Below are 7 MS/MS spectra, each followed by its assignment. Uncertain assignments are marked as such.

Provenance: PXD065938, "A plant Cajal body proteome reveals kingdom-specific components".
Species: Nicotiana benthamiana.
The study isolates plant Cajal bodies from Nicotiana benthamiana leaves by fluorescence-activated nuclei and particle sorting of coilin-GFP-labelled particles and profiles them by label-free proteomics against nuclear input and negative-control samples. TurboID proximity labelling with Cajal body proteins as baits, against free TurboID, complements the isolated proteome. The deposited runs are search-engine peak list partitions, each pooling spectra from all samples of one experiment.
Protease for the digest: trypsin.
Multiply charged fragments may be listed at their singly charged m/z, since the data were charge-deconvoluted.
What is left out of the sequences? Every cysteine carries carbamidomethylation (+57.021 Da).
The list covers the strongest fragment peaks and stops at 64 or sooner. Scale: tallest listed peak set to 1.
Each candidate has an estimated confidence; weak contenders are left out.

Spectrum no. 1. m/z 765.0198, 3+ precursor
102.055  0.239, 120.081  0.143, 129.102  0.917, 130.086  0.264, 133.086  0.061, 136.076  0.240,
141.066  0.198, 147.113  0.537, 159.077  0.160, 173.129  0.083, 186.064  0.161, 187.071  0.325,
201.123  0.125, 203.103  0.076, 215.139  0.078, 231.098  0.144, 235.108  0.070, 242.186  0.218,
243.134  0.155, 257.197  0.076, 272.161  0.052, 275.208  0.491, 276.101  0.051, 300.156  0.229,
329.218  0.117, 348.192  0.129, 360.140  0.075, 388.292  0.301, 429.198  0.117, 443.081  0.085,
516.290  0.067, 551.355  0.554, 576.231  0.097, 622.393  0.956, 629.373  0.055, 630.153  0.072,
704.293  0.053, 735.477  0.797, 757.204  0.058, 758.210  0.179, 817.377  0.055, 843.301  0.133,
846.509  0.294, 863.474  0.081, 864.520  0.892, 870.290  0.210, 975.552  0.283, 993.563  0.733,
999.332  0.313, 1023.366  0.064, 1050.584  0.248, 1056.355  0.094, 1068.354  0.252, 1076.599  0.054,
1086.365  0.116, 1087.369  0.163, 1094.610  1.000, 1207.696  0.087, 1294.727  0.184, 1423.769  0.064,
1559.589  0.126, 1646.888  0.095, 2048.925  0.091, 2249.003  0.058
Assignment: none found
Measured neutral mass: 2292.038 Da

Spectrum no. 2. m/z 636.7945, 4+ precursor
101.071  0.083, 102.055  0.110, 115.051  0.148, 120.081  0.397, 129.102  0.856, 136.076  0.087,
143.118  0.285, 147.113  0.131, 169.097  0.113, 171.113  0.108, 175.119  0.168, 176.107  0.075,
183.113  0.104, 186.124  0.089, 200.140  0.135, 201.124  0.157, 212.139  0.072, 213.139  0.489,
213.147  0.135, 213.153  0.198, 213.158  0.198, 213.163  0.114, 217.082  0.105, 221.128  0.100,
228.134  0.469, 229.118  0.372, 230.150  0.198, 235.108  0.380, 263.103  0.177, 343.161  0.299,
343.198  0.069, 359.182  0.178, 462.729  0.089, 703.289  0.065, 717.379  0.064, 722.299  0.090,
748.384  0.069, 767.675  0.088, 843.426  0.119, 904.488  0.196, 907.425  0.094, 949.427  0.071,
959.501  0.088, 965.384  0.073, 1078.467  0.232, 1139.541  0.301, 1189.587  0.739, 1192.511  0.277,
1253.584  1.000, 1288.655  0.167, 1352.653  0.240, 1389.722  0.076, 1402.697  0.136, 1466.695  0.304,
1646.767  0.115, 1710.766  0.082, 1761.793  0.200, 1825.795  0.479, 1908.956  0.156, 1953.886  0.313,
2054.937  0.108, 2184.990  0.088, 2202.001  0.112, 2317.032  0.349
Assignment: GGLDFTKDDENVNSQPFMRW[Dioxidation]R - toss-up, 45% / GGLDFTKDDENVNSQPFM[Dioxidation]RWR - toss-up, 45% / anything else - long shot, 10%
Measured neutral mass: 2543.149 Da
Assigned peaks for the leading candidate:
101.071  0.083 [Imm-Q], 102.055  0.110 [Imm-E], 115.051  0.148 [b2], 120.081  0.397 [Imm-F], 129.102  0.856 [none], 136.076  0.087 [none],
143.118  0.285 [internal GL-CO], 147.113  0.131 [none], 169.097  0.113 [none], 171.113  0.108 [internal GL], 175.119  0.168 [y1], 176.107  0.075 [none],
183.113  0.104 [none], 186.124  0.089 [none], 200.140  0.135 [a3], 201.124  0.157 [internal LD-CO], 212.139  0.072 [internal TK-H2O], 213.139  0.489 [none],
213.147  0.135 [none], 213.153  0.198 [none], 213.158  0.198 [none], 213.163  0.114 [none], 217.082  0.105 [none], 221.128  0.100 [none],
228.134  0.469 [b3], 229.118  0.372 [internal LD], 230.150  0.198 [internal TK], 235.108  0.380 [internal DF-CO], 263.103  0.177 [internal DF], 343.161  0.299 [b4],
343.198  0.069 [none], 359.182  0.178 [none], 462.729  0.089 [y6²⁺], 703.289  0.065 [none], 717.379  0.064 [none], 722.299  0.090 [none],
748.384  0.069 [none], 767.675  0.088 [none], 843.426  0.119 [none], 904.488  0.196 [none], 907.425  0.094 [y6-NH3], 949.427  0.071 [b9],
959.501  0.088 [none], 965.384  0.073 [none], 1078.467  0.232 [b10], 1139.541  0.301 [y8], 1189.587  0.739 [none], 1192.511  0.277 [b11],
1253.584  1.000 [y9], 1288.655  0.167 [none], 1352.653  0.240 [y10], 1389.722  0.076 [none], 1402.697  0.136 [none], 1466.695  0.304 [y11],
1646.767  0.115 [none], 1710.766  0.082 [y13], 1761.793  0.200 [none], 1825.795  0.479 [y14], 1908.956  0.156 [none], 1953.886  0.313 [y15],
2054.937  0.108 [y16], 2184.990  0.088 [y17-NH3], 2202.001  0.112 [y17], 2317.032  0.349 [y18]

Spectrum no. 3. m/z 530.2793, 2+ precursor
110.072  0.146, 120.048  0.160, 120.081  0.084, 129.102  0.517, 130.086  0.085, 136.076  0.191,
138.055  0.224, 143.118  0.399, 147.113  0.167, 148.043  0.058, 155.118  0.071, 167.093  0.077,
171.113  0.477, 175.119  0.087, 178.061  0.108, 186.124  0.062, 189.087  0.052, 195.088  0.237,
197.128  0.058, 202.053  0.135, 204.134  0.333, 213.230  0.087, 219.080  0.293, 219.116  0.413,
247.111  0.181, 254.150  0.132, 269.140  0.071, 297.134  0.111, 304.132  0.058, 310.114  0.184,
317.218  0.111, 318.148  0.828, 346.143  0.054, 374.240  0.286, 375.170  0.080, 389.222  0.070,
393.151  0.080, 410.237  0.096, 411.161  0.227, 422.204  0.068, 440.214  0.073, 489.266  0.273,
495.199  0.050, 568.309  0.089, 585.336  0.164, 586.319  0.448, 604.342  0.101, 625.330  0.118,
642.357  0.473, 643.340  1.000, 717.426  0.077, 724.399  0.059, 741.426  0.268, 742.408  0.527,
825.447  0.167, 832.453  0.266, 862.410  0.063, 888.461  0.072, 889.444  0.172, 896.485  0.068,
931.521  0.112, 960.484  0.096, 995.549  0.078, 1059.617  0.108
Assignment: VAM[Oxidation]VGPN[Deamidated]GIGK - near certain, 98%
Measured neutral mass: 1058.544 Da
Assigned peaks:
110.072  0.146 [none], 120.048  0.160 [none], 120.081  0.084 [none], 129.102  0.517 [y1-H2O], 130.086  0.085 [y1-NH3], 136.076  0.191 [none],
138.055  0.224 [none], 143.118  0.399 [a2], 147.113  0.167 [y1], 148.043  0.058 [none], 155.118  0.071 [none], 167.093  0.077 [none],
171.113  0.477 [b2], 175.119  0.087 [none], 178.061  0.108 [none], 186.124  0.062 [y2-H2O], 189.087  0.052 [none], 195.088  0.237 [none],
197.128  0.058 [none], 202.053  0.135 [none], 204.134  0.333 [y2], 213.230  0.087 [none], 219.080  0.293 [internal AM[Oxidation]], 219.116  0.413 [internal M[Oxidation]V-CO],
247.111  0.181 [internal M[Oxidation]V], 254.150  0.132 [b3-CH4SO], 269.140  0.071 [none], 297.134  0.111 [none], 304.132  0.058 [internal M[Oxidation]VG], 310.114  0.184 [none],
317.218  0.111 [y3], 318.148  0.828 [b3], 346.143  0.054 [none], 374.240  0.286 [y4], 375.170  0.080 [internal AM[Oxidation]VG], 389.222  0.070 [none],
393.151  0.080 [none], 410.237  0.096 [b5-CH4SO], 411.161  0.227 [none], 422.204  0.068 [none], 440.214  0.073 [internal PN[Deamidated]GIG], 489.266  0.273 [y5],
495.199  0.050 [none], 568.309  0.089 [none], 585.336  0.164 [none], 586.319  0.448 [y6], 604.342  0.101 [none], 625.330  0.118 [none],
642.357  0.473 [none], 643.340  1.000 [y7], 717.426  0.077 [none], 724.399  0.059 [none], 741.426  0.268 [none], 742.408  0.527 [y8],
825.447  0.167 [y9-CH4SO], 832.453  0.266 [none], 862.410  0.063 [none], 888.461  0.072 [none], 889.444  0.172 [y9], 896.485  0.068 [y10-CH4SO],
931.521  0.112 [none], 960.484  0.096 [y10], 995.549  0.078 [none], 1059.617  0.108 [none]

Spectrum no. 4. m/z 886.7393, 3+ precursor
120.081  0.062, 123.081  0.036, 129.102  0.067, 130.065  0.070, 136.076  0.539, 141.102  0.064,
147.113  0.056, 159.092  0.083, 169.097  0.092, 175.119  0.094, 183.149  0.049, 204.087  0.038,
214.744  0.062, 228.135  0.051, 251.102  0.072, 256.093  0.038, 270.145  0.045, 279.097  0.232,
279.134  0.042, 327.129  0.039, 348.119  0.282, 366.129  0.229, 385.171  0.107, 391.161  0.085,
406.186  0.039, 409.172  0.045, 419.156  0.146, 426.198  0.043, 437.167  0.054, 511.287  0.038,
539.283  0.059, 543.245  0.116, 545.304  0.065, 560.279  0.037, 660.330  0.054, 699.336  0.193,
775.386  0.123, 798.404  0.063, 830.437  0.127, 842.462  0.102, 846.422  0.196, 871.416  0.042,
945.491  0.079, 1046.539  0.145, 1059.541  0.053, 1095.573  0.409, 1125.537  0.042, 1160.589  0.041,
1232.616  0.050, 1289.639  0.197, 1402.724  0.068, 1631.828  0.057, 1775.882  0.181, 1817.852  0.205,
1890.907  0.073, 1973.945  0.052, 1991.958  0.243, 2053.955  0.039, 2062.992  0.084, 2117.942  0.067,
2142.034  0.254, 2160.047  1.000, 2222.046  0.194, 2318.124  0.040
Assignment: LPDNVSLEEGAM[Oxidation]CEPLSVGVHACR via the M+2 peak - toss-up, 50% / LPDN[Deamidated]VSLEEGAM[Oxidation]CEPLSVGVHACR via the M+1 peak - toss-up, 40%
Measured neutral mass: 2657.196 Da (M+2 peak)
Assigned peaks for the leading candidate:
120.081  0.062 [none], 123.081  0.036 [none], 129.102  0.067 [none], 130.065  0.070 [none], 136.076  0.539 [none], 141.102  0.064 [none],
147.113  0.056 [none], 159.092  0.083 [none], 169.097  0.092 [none], 175.119  0.094 [y1], 183.149  0.049 [a2], 204.087  0.038 [none],
214.744  0.062 [none], 228.135  0.051 [none], 251.102  0.072 [none], 256.093  0.038 [none], 270.145  0.045 [none], 279.097  0.232 [none],
279.134  0.042 [none], 327.129  0.039 [none], 348.119  0.282 [none], 366.129  0.229 [none], 385.171  0.107 [none], 391.161  0.085 [none],
406.186  0.039 [y3], 409.172  0.045 [none], 419.156  0.146 [none], 426.198  0.043 [none], 437.167  0.054 [none], 511.287  0.038 [a5],
539.283  0.059 [b5], 543.245  0.116 [y4], 545.304  0.065 [none], 560.279  0.037 [none], 660.330  0.054 [none], 699.336  0.193 [y6],
775.386  0.123 [none], 798.404  0.063 [y7], 830.437  0.127 [none], 842.462  0.102 [none], 846.422  0.196 [none], 871.416  0.042 [none],
945.491  0.079 [none], 1046.539  0.145 [none], 1059.541  0.053 [none], 1095.573  0.409 [y10], 1125.537  0.042 [b11], 1160.589  0.041 [none],
1232.616  0.050 [none], 1289.639  0.197 [none], 1402.724  0.068 [none], 1631.828  0.057 [none], 1775.882  0.181 [none], 1817.852  0.205 [none],
1890.907  0.073 [none], 1973.945  0.052 [none], 1991.958  0.243 [none], 2053.955  0.039 [y19-CH4SO], 2062.992  0.084 [none], 2117.942  0.067 [y19],
2142.034  0.254 [none], 2160.047  1.000 [none], 2222.046  0.194 [none], 2318.124  0.040 [none]

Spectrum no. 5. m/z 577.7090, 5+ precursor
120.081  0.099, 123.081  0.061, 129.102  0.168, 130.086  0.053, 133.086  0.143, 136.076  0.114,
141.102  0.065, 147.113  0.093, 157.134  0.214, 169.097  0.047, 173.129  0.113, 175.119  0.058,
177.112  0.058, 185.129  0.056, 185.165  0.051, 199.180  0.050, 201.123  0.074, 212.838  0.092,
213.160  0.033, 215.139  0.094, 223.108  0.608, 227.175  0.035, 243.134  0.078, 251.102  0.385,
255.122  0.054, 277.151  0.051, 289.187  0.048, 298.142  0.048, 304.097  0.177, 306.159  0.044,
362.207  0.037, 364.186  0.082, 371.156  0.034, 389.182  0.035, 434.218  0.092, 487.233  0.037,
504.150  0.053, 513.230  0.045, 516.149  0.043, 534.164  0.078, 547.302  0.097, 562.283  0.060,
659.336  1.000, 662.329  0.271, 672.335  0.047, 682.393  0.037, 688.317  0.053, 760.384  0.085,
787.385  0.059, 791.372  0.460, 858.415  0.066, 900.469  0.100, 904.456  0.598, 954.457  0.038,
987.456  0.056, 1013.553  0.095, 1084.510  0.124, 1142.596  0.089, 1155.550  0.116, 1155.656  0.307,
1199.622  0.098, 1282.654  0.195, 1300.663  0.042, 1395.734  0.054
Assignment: ALNDHHVLLEGTLLKPNMVTPGSNSPK via the M+2 peak - toss-up, 40% / ALNDHHVLLEGTLLKPNMVTPGSN[Deamidated]SPK via the M+1 peak - long shot, 20% / ALNDHHVLLEGTLLKPNMVTPGSDSPK via the M+1 peak - long shot, 15% / ALNDHHVLLEGTLLKPN[Deamidated]MVTPGSNSPK via the M+1 peak - long shot, 10%
Measured neutral mass: 2883.509 Da (M+2 peak)
Assigned peaks for the leading candidate:
120.081  0.099 [none], 123.081  0.061 [none], 129.102  0.168 [y1-H2O], 130.086  0.053 [y1-NH3], 133.086  0.143 [none], 136.076  0.114 [none],
141.102  0.065 [none], 147.113  0.093 [y1], 157.134  0.214 [a2], 169.097  0.047 [none], 173.129  0.113 [none], 175.119  0.058 [none],
177.112  0.058 [none], 185.129  0.056 [b2], 185.165  0.051 [none], 199.180  0.050 [none], 201.123  0.074 [none], 212.838  0.092 [none],
213.160  0.033 [none], 215.139  0.094 [none], 223.108  0.608 [none], 227.175  0.035 [none], 243.134  0.078 [none], 251.102  0.385 [none],
255.122  0.054 [none], 277.151  0.051 [none], 289.187  0.048 [none], 298.142  0.048 [none], 304.097  0.177 [none], 306.159  0.044 [none],
362.207  0.037 [none], 364.186  0.082 [none], 371.156  0.034 [none], 389.182  0.035 [none], 434.218  0.092 [none], 487.233  0.037 [none],
504.150  0.053 [none], 513.230  0.045 [none], 516.149  0.043 [none], 534.164  0.078 [none], 547.302  0.097 [none], 562.283  0.060 [none],
659.336  1.000 [none], 662.329  0.271 [none], 672.335  0.047 [none], 682.393  0.037 [none], 688.317  0.053 [b6], 760.384  0.085 [none],
787.385  0.059 [b7], 791.372  0.460 [none], 858.415  0.066 [none], 900.469  0.100 [b8], 904.456  0.598 [none], 954.457  0.038 [none],
987.456  0.056 [none], 1013.553  0.095 [b9], 1084.510  0.124 [none], 1142.596  0.089 [b10], 1155.550  0.116 [none], 1155.656  0.307 [none],
1199.622  0.098 [b11], 1282.654  0.195 [b12-H2O], 1300.663  0.042 [b12], 1395.734  0.054 [b13-H2O]

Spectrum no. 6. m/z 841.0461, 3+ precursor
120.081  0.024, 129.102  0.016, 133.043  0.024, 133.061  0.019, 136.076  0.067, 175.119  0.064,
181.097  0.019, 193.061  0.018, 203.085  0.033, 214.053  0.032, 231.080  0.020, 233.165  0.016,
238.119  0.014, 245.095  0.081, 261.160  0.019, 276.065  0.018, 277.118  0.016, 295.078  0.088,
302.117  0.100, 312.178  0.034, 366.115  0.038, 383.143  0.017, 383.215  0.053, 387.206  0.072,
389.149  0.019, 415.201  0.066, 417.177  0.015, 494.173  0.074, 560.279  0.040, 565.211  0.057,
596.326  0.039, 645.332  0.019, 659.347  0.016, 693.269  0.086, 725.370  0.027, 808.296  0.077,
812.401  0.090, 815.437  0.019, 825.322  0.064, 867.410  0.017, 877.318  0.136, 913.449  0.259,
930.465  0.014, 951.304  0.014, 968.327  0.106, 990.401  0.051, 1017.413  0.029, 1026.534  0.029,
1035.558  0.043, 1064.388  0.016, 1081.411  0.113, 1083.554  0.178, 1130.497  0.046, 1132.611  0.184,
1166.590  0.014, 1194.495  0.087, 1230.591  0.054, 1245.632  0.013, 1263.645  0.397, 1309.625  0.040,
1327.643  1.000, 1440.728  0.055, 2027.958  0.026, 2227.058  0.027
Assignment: M[Dioxidation]MAQAQDCLLPM[Oxidation]GITSENVAHR - toss-up, 55% / MM[Dioxidation]AQAQDCLLPM[Oxidation]GITSENVAHR - long shot, 35%
Measured neutral mass: 2520.116 Da
Assigned peaks for the leading candidate:
120.081  0.024 [none], 129.102  0.016 [none], 133.043  0.024 [Imm-C(cam)], 133.061  0.019 [none], 136.076  0.067 [none], 175.119  0.064 [y1],
181.097  0.019 [none], 193.061  0.018 [none], 203.085  0.033 [internal MA], 214.053  0.032 [none], 231.080  0.020 [none], 233.165  0.016 [none],
238.119  0.014 [none], 245.095  0.081 [internal PM[Oxidation]], 261.160  0.019 [none], 276.065  0.018 [internal DC], 277.118  0.016 [none], 295.078  0.088 [b2],
302.117  0.100 [internal PM[Oxidation]G], 312.178  0.034 [y2], 366.115  0.038 [b3], 383.143  0.017 [none], 383.215  0.053 [y3], 387.206  0.072 [internal CLL],
389.149  0.019 [internal DCL], 415.201  0.066 [internal LPM[Oxidation]G], 417.177  0.015 [none], 494.173  0.074 [b4], 560.279  0.040 [none], 565.211  0.057 [b5],
596.326  0.039 [y5], 645.332  0.019 [none], 659.347  0.016 [none], 693.269  0.086 [b6], 725.370  0.027 [y6], 808.296  0.077 [b7],
812.401  0.090 [y7], 815.437  0.019 [none], 825.322  0.064 [none], 867.410  0.017 [none], 877.318  0.136 [none], 913.449  0.259 [y8],
930.465  0.014 [none], 951.304  0.014 [b8-NH3], 968.327  0.106 [b8], 990.401  0.051 [none], 1017.413  0.029 [none], 1026.534  0.029 [y9],
1035.558  0.043 [none], 1064.388  0.016 [b9-NH3], 1081.411  0.113 [b9], 1083.554  0.178 [y10], 1130.497  0.046 [none], 1132.611  0.184 [none],
1166.590  0.014 [y11-CH4SO], 1194.495  0.087 [b10], 1230.591  0.054 [y11], 1245.632  0.013 [none], 1263.645  0.397 [y12-CH4SO], 1309.625  0.040 [y12-H2O],
1327.643  1.000 [y12], 1440.728  0.055 [y13], 2027.958  0.026 [y18], 2227.058  0.027 [y20]

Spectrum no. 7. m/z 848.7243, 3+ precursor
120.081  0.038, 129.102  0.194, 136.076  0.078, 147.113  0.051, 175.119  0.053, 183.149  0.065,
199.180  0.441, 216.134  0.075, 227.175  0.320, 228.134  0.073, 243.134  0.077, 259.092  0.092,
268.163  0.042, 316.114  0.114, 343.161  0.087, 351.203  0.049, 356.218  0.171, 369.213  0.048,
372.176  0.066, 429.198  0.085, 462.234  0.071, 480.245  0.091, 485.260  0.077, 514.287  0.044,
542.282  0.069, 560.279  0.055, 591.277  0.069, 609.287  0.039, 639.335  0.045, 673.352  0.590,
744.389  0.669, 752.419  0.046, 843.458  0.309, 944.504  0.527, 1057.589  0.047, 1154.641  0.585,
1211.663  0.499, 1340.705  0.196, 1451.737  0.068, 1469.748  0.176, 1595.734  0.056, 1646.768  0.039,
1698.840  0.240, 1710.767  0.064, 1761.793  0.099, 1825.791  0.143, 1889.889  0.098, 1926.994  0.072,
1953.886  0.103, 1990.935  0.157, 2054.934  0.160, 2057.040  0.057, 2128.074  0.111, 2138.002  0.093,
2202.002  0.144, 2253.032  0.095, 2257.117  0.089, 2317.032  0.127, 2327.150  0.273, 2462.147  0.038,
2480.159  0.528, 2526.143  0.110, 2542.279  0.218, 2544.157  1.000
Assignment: GGLDFTKDDENVNSQPFM[Oxidation]RW[Oxidation]R - long shot, 30% / anything else - likely, 70%
Measured neutral mass: 2543.151 Da
Assigned peaks:
120.081  0.038 [Imm-F], 129.102  0.194 [none], 136.076  0.078 [none], 147.113  0.051 [none], 175.119  0.053 [y1], 183.149  0.065 [none],
199.180  0.441 [none], 216.134  0.075 [none], 227.175  0.320 [none], 228.134  0.073 [b3], 243.134  0.077 [none], 259.092  0.092 [none],
268.163  0.042 [none], 316.114  0.114 [none], 343.161  0.087 [b4], 351.203  0.049 [none], 356.218  0.171 [none], 369.213  0.048 [none],
372.176  0.066 [none], 429.198  0.085 [none], 462.234  0.071 [none], 480.245  0.091 [none], 485.260  0.077 [none], 514.287  0.044 [none],
542.282  0.069 [none], 560.279  0.055 [none], 591.277  0.069 [b6], 609.287  0.039 [none], 639.335  0.045 [none], 673.352  0.590 [none],
744.389  0.669 [none], 752.419  0.046 [none], 843.458  0.309 [none], 944.504  0.527 [none], 1057.589  0.047 [none], 1154.641  0.585 [none],
1211.663  0.499 [none], 1340.705  0.196 [none], 1451.737  0.068 [none], 1469.748  0.176 [none], 1595.734  0.056 [y12], 1646.768  0.039 [y13-CH4SO],
1698.840  0.240 [none], 1710.767  0.064 [y13], 1761.793  0.099 [y14-CH4SO], 1825.791  0.143 [y14], 1889.889  0.098 [y15-CH4SO], 1926.994  0.072 [none],
1953.886  0.103 [y15], 1990.935  0.157 [y16-CH4SO], 2054.934  0.160 [y16], 2057.040  0.057 [none], 2128.074  0.111 [none], 2138.002  0.093 [y17-CH4SO],
2202.002  0.144 [y17], 2253.032  0.095 [y18-CH4SO], 2257.117  0.089 [none], 2317.032  0.127 [y18], 2327.150  0.273 [none], 2462.147  0.038 [none],
2480.159  0.528 [none], 2526.143  0.110 [none], 2542.279  0.218 [none], 2544.157  1.000 [precursor]